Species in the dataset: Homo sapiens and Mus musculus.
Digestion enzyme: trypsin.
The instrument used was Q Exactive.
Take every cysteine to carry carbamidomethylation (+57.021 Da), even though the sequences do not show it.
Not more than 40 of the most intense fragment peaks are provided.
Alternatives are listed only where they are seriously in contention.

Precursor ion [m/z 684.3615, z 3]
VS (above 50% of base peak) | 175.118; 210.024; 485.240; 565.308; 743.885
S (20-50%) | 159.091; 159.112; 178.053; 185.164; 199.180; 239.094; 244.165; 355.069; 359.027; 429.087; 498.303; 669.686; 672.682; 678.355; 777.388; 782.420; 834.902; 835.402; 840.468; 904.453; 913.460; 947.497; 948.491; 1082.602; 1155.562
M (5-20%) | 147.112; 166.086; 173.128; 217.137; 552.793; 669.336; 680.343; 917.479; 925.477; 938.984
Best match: LIRDVWGIEGPIDAAFTR + a sodium ion in place of a proton (+21.982 Da) (site open)
Certainty: low, 40%
Annotation: y1 (175.118); y5 (565.308); y9 (947.497); y14²⁺ (777.388); y15²⁺ (834.902); b4 (498.303); b7 (840.468); b9²⁺ (552.793); b13²⁺ (743.885); b17²⁺ (938.984); a2 (199.180); precursor-H2O³⁺ (678.355); imm. W (159.091); y15²⁺+i (835.402)